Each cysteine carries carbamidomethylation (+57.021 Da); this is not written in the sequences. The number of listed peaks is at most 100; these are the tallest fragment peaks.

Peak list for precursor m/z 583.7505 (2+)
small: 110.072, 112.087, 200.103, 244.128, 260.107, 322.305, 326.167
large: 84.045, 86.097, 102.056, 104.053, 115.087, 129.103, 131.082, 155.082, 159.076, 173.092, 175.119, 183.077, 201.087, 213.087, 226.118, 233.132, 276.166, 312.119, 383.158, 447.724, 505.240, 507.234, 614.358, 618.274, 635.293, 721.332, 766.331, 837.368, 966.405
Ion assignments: y1 +R (175.119); y2 +T (276.166); y4 +CA (507.234); y5 +Q (635.293); y6 +M (766.331); y7 +A (837.368); y8 +E (966.405); b2 +EA (201.087); b2-H2O (183.077); b3-H2O (312.119); b4-H2O (383.158); a1 (102.056); a2 (173.092); internal MQ (260.107); immonium E-H2O (84.045); immonium M (104.053); immonium R-NH3 (112.087)
Interpretation: EAEAMQCATR (0.99)
Elemental formula: C44H75N15O18S2 | Matched intensity: 68% | Cleavages seen: 7 of 9 | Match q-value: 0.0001 | From protein: Non-ribosomal peptide synthetase/polyketide synthase (MXAN_3779, Q1D5W2) | Location: 13048-13057 | Taxon: Myxococcus xanthus | Neutral mass: 1165.486 Da | Stretches of unproven order: E1-A2, C7-A8

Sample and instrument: The sample is from Myxococcus xanthus DK 1622. Conditions of this sample: strain: DK1622 derivative. Protein digestion was performed with trypsin. Instrument = Q Exactive.